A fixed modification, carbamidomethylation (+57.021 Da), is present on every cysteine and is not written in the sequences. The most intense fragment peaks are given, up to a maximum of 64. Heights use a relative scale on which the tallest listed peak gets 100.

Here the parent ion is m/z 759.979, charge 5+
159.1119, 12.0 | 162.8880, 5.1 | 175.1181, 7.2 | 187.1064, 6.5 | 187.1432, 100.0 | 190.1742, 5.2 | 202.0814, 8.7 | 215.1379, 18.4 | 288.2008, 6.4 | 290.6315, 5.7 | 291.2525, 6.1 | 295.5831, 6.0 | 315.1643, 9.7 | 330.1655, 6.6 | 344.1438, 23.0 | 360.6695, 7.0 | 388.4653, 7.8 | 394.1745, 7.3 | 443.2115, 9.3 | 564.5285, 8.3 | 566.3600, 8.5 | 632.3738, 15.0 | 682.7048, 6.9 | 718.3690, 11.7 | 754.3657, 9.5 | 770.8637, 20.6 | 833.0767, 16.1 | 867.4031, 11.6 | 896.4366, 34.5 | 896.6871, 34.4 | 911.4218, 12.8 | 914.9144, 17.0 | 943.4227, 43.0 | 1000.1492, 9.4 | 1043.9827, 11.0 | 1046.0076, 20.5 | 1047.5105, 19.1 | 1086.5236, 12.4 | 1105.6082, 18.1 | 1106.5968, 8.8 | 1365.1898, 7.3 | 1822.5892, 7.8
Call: TIDDLVAAWKADPSKVSIGGGSSPGGPDHLFPM[+15.9949]ETAR
Estimated probability: 90%
Formula: C166H259N45O55S
Share of listed intensity explained: 50%
Bond coverage: 9 of 36
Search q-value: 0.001
Observed mass: 3794.859 Da
Stretches of unproven order: T1-I2, D4-D12, P13-I18, G20-S23, P24-L30, P32-A36
Matched peaks:
187.1432 a2
943.4227 y19^2
344.1438 IDD internal
770.8637 y14^2
215.1379 b2
914.9144 y18^2
833.0767 y25^3
911.4218 y19-CH4SO^2
867.4031 y7
315.1643 KAD internal
443.2115 DDLV internal
202.0814 GGS internal
175.1181 y1
360.6695 y6^2
330.1655 b3

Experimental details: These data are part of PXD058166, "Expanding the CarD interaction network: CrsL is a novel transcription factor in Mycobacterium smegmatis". The sample comes from Mycolicibacterium smegmatis. FLAG pull-downs were used to find interaction partners of the essential transcription factor CarD and of ApeB in Mycobacterium smegmatis. Eluates from CarD-FLAG, ApeB-FLAG and untagged wild-type strains were analysed at exponential and stationary growth phase, one run each. Conditions of this sample: material: cells; genotype: ApeB-FLAG; treatment: anhydrotetracycline induction; dose: 10 ng/mL anhydrotetracycline; time: stationary phase (24 h); medium: Middlebrook 7H9 with 0.2% glycerol and 0.05% Tween 80; extract: anti-FLAG immunoprecipitation eluate. The sample was digested using trypsin. Which instrument and fragmentation? Orbitrap Fusion Lumos and HCD.